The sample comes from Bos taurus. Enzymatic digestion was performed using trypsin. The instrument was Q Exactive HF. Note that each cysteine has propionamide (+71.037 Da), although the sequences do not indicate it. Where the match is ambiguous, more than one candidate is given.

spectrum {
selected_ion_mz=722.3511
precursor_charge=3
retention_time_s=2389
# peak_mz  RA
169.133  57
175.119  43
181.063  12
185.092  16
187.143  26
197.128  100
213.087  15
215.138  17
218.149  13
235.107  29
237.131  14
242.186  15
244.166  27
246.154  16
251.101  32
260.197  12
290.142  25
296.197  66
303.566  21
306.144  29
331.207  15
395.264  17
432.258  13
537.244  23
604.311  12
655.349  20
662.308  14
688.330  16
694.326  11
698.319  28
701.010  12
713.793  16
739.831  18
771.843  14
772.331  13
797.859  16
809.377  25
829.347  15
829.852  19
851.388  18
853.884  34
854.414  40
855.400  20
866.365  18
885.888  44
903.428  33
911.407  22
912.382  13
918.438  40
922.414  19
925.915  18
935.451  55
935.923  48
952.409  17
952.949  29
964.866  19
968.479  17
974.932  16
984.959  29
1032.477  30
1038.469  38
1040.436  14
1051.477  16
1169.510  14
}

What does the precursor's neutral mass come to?
A neutral mass of 2164.031 Da follows from (m/z − 1.00728) × 3.

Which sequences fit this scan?
#1 VPVVIDM[Oxidation]PEHNPGNLGGTM[Oxidation]R, probability 99%

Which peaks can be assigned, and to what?
y1: 175.119
y5: 537.244
y9: 918.438
y10: 1032.477
y13^2+: 698.319
y14^2+: 771.843
y15^2+: 829.347
y16^2+: 885.888
y17^2+: 935.451
y18^2+: 984.959
b2: 197.128
b3: 296.197
b4: 395.264
y17-64^2+: 903.428
a2: 169.133
y15^2+ iso1: 829.852